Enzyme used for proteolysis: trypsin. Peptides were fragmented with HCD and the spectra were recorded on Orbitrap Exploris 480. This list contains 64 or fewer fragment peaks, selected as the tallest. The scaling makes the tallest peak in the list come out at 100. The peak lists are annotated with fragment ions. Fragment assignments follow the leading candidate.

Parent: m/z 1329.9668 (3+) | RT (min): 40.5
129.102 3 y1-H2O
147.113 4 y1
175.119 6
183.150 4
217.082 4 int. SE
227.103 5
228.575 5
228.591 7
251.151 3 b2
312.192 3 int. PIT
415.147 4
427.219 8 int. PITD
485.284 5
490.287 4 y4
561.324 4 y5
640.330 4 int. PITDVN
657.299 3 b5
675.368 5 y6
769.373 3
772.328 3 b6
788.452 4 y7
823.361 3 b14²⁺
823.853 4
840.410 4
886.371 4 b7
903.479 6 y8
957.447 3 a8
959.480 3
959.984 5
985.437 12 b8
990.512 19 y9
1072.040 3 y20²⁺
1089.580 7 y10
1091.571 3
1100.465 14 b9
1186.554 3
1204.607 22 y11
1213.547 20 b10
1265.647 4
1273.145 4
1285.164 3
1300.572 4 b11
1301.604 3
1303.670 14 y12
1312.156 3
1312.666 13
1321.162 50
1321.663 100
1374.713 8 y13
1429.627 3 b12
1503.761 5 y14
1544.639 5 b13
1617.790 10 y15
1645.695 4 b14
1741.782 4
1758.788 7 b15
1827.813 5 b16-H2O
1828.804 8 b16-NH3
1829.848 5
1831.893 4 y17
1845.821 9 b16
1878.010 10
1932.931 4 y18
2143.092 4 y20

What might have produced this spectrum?
HLYNEDNVDISEDTLSPITDVNEAVDVSDLNATEIK (prob. 0.99)